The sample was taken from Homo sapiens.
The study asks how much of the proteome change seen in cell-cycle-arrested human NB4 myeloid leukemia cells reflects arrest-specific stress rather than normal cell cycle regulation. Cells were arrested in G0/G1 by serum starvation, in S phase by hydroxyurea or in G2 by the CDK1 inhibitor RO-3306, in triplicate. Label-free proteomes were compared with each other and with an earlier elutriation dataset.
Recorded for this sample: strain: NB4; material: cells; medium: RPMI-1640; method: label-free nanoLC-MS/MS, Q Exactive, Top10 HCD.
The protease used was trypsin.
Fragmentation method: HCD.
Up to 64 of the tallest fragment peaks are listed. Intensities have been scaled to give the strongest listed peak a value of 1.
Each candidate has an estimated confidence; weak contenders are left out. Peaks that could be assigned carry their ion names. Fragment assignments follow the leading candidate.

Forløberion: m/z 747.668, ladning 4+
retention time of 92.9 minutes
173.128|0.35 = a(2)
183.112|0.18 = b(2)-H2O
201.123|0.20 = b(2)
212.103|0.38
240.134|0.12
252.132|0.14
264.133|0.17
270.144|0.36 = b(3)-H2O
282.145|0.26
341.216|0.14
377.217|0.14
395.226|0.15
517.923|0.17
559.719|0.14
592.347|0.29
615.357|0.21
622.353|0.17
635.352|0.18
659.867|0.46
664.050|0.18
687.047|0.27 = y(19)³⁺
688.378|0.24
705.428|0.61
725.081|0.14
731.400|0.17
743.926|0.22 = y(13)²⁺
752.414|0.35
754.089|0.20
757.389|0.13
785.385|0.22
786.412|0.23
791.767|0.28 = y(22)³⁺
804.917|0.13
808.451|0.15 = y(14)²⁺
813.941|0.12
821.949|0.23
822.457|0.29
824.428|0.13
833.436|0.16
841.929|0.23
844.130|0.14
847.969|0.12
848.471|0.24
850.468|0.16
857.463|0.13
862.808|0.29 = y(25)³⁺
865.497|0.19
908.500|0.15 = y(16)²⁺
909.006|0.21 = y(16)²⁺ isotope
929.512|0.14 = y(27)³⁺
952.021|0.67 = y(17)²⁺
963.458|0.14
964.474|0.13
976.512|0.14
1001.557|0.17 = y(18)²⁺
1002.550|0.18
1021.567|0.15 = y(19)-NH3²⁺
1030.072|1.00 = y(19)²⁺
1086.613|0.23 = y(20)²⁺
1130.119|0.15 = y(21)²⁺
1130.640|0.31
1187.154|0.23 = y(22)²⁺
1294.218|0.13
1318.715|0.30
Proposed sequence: LSSLGGVNSLGVSSLEHITHSLLGRPLSR via the M+1 peak (90%)
Mods: none
Chemical formula: C129H220N40O41
Bond coverage: 11 of 28
Species: Homo sapiens
Measured neutral mass: 2986.643 Da (M+1 peak)